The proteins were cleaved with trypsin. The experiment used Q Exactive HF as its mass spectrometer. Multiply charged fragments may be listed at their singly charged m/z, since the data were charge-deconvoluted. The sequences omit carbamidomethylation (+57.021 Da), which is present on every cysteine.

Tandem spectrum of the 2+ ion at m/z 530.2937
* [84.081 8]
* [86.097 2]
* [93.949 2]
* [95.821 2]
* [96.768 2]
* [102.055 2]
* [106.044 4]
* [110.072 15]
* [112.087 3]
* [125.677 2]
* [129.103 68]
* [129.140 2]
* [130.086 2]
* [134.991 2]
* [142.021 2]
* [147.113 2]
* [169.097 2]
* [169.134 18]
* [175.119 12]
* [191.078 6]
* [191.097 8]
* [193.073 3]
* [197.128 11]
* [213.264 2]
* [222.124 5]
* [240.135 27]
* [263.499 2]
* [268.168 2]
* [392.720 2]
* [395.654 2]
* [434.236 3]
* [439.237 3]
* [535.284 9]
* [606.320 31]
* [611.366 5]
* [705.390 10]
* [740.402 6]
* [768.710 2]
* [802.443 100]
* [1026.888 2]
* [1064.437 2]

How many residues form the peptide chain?
10 amino acid residues.

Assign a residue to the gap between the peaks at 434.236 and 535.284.
A residue mass of 101.048, that of threonine (T), matches the observed gap of 101.048.

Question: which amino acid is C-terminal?
That is arginine (R).

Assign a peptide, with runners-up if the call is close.
EKPVATTASR [near certain]

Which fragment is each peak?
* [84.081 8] [immonium K-NH3]
* [86.097 2] [?]
* [93.949 2] [?]
* [95.821 2] [?]
* [96.768 2] [?]
* [102.055 2] [a1]
* [106.044 4] [?]
* [110.072 15] [?]
* [112.087 3] [immonium R-NH3]
* [125.677 2] [?]
* [129.103 68] [?]
* [129.140 2] [?]
* [130.086 2] [?]
* [134.991 2] [?]
* [142.021 2] [?]
* [147.113 2] [?]
* [169.097 2] [?]
* [169.134 18] [internal-PV-CO]
* [175.119 12] [y1]
* [191.078 6] [?]
* [191.097 8] [?]
* [193.073 3] [?]
* [197.128 11] [internal-PV]
* [213.264 2] [?]
* [222.124 5] [?]
* [240.135 27] [b2-H2O]
* [263.499 2] [?]
* [268.168 2] [internal-PVA]
* [392.720 2] [y8-H2O++]
* [395.654 2] [?]
* [434.236 3] [y4]
* [439.237 3] [?]
* [535.284 9] [y5]
* [606.320 31] [y6]
* [611.366 5] [?]
* [705.390 10] [y7]
* [740.402 6] [?]
* [768.710 2] [?]
* [802.443 100] [y8]
* [1026.888 2] [?]
* [1064.437 2] [?]

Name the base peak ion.
The annotation at m/z 802.443 is y8, which stands for the last 8 residues (PVATTASR), charge 1+.